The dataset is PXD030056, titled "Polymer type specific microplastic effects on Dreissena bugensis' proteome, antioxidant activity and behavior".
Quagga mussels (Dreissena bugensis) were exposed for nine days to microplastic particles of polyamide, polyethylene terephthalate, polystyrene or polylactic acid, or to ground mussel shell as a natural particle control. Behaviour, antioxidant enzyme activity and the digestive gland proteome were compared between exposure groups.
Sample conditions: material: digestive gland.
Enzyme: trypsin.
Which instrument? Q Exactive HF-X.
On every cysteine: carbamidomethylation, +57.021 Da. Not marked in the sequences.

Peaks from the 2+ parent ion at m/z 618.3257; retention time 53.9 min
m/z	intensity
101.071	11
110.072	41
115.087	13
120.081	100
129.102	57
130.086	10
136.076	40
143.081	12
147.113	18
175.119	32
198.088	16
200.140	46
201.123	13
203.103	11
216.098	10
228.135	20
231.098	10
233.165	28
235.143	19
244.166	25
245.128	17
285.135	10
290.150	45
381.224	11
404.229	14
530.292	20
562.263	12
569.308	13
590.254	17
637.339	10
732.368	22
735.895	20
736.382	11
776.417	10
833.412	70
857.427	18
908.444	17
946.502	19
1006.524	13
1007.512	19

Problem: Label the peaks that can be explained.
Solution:
ion	m/z
y1+ +K	147.113
y2+ +P	244.166
y3+ +H	381.224
y5+ +ST	569.308
y6+ +Y	732.368
y7+ +T	833.412
y8+ +I	946.502
b2+ +AA	143.081
b3+ +F	290.150
y1-H2O+	129.102
y1-NH3+	130.086
a2+	115.087
imm. H	110.072
imm. F	120.081
imm. Y	136.076

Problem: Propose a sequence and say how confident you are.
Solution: {"AAFITYSTHPK": 0.99}

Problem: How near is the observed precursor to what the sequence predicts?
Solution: With a calculated m/z of 618.3246, the error comes to +1.8 ppm.

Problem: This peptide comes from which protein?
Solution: VWFA domain-containing protein (DPMN_184267, A0A9D4I4E2, Dreissena polymorpha), residues 41 to 51.